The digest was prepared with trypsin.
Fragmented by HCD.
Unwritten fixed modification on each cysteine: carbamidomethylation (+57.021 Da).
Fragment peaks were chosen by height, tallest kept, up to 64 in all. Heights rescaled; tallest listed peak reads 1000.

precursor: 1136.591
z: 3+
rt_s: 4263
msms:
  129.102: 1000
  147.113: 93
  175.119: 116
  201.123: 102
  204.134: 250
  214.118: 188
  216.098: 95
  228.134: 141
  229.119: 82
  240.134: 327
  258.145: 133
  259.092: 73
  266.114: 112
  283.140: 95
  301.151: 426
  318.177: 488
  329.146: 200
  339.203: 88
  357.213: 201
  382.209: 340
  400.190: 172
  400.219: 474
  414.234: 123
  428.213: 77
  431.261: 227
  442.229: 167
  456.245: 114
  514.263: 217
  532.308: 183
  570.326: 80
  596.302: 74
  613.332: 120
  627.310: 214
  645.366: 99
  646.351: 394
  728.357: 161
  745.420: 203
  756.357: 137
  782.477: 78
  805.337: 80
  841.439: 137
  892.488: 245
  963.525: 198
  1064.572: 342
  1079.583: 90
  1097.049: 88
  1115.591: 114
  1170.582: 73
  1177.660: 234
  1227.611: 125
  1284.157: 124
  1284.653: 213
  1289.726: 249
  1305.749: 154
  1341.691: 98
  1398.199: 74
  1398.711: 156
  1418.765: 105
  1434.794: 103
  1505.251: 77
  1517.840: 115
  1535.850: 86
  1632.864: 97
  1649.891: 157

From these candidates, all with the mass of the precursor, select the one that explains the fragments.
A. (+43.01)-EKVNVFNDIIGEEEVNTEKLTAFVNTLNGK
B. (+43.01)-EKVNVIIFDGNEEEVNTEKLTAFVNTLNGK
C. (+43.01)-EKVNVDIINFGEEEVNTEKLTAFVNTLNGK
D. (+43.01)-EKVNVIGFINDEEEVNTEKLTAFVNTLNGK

Select C ((+43.01)-EKVNVDIINFGEEEVNTEKLTAFVNTLNGK).

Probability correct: 90%
Marked peaks: 147.113 y1 +K, 204.134 y2 +G, 318.177 y3 +N, 431.261 y4 +L, 532.308 y5 +T, 646.351 y6 +N, 745.420 y7 +V, 892.488 y8 +F, 963.525 y9 +A, 1064.572 y10 +T, 1177.660 y11 +L, 1305.749 y12 +K, 1434.794 y13 +E, 1535.850 y14 +T, 1649.891 y15 +N, 1097.049 y20^2, 1170.582 y21^2 +F, 1227.611 y22^2 +N, 1284.157 y23^2 +I, 1398.199 y25^2 +DI, 301.151 b2 +(+43.01)-EK, 400.219 b3 +V, 514.263 b4 +N, 613.332 b5 +V, 728.357 b6 +D, 841.439 b7 +I, 129.102 y1-H2O, 414.234 y4-NH3, 258.145 y5-NH3^2, 1517.840 y14-H2O, 1632.864 y15-NH3, 283.140 b2-H2O, 382.209 b3-H2O, 596.302 b5-NH3, 201.123 internal-DI-CO, 214.118 internal-VN, 216.098 internal-NT, 228.134 internal-IN, 229.119 internal-DI, 259.092 internal-EE, 329.146 internal-NVD, 428.213 internal-VNVD, 442.229 internal-NVDI, 456.245 internal-DIIN, 1284.653 y23^2+i, 1398.711 y25^2+i